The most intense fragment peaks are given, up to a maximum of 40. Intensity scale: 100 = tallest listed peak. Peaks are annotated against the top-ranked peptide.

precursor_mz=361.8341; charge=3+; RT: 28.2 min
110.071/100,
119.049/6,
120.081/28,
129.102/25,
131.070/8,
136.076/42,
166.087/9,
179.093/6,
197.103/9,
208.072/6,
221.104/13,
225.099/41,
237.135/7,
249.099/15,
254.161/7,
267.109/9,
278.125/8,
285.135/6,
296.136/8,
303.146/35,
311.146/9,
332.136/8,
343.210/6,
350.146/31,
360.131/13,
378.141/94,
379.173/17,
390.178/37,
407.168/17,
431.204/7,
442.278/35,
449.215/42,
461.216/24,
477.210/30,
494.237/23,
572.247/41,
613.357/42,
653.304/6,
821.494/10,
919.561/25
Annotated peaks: y(1) at 166.087, y(2) at 303.146, y(3) at 390.178, y(4) at 461.216, y(2)-H2O at 285.135, y(5)-NH3 at 572.247, b(3)-H2O at 378.141, b(4)-H2O at 477.210, internal-SH-CO at 197.103, internal-SH at 225.099, internal-HV at 237.135, internal-EH-H2O at 249.099, internal-EH at 267.109, internal-ASH-H2O at 278.125, internal-ASH at 296.136, internal-EHVQ at 494.237, imm H at 110.071, imm F at 120.081
Putative peptide: EEHVQASHF - 95%
Modified residues: none | Molecular formula: C47H66N14O16 | Calculated mass: 1082.4781 Da | Share of listed intensity explained: 58% | Species: Homo sapiens | Precursor neutral mass: 1082.480 Da | Order taken from the database: E1-Q5

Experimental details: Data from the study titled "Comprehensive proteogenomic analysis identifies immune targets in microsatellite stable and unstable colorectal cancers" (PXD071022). Derived from Homo sapiens. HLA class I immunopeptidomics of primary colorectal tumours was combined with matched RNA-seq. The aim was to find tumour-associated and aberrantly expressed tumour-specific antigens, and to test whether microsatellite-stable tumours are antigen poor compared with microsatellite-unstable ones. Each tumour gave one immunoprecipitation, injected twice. The sample: material: primary tumor tissue (colon); clinical group: colorectal signet ring cell carcinoma; extract: HLA class I peptides (W6/32 immunoprecipitation). Protease: none. Spectrometer: Orbitrap Ascend.